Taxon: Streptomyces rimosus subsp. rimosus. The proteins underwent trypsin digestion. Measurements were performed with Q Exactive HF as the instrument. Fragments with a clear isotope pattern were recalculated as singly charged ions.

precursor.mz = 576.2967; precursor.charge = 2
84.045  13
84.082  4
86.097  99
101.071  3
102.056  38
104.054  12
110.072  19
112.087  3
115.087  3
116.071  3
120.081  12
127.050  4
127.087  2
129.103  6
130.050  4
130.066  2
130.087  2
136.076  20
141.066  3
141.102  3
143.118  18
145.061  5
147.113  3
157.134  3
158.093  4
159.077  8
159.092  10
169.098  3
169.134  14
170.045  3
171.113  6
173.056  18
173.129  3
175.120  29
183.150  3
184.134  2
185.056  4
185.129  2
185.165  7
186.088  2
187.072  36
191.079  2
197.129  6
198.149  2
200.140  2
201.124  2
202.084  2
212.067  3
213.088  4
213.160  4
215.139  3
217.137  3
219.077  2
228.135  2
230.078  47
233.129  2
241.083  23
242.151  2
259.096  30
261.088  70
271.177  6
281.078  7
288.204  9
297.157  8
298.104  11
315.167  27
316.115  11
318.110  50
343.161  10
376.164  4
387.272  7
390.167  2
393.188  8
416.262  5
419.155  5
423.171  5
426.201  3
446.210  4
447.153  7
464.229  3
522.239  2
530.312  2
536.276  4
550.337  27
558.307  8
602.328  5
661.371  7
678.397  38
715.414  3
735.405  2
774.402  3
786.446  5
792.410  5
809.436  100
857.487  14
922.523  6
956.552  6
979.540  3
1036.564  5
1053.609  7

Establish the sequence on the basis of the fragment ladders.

The precursor at m/z 576.2967, charge 2+, has a neutral mass of 1150.579 Da.

y series, reading in from the C-terminus, initial value water plus a proton (19.018):
y1 175.120: +156.102 = R
y2 288.204: +113.084 = L/I
y3 387.272: +99.068 = V
y4 550.337: +163.065 = Y
y5 678.397: +128.060 = Q
y6 809.436: +131.039 = M
y7 922.523: +113.087 = L/I
y8 979.540: +57.017 = G
y9 1036.564: +57.024 = G
Between the last y ion and the whole peptide (MH+): 115.02 = possibly D

b series, N-terminal end first, starting from the mass of a proton (1.007):
b2 173.056: +172.049 = possibly D + G (order not shown)
b3 230.078: +57.022 = G
b4 343.161: +113.083 = L/I

These singly charged ions give only part of the sequence: [115.02 Da]GGLMQYVLR. Each L may be isoleucine.

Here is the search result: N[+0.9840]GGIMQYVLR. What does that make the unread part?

115.02 Da is N[+0.9840], whose residues add up to 115.027.
The whole peptide comes to 1150.580 Da, against 1150.579 measured.

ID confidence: 99%
Annotation: imm. Q-NH3 = 84.045; imm. L/I = 86.097; imm. Q = 101.071; imm. M = 104.054; imm. R-NH3 = 112.087; imm. Y = 136.076; internal GI-CO = 143.118; a2 = 145.061; y1-NH3 = 158.093; internal GI = 171.113; b2 = 173.056; y1 = 175.120; internal VL-CO = 185.165; a3 = 202.084; b3-H2O = 212.067; internal VL = 213.160; internal GGI = 228.135; b3 = 230.078; y2-NH3 = 271.177; y2 = 288.204; a4 = 315.167; b4 = 343.161; y3 = 387.272; internal MQY = 423.171; internal MQYV = 522.239; y4 = 550.337; y5-NH3 = 661.371; y5 = 678.397; y6-NH3 = 792.410; y6 = 809.436; y7 = 922.523; y8 = 979.540; y9 = 1036.564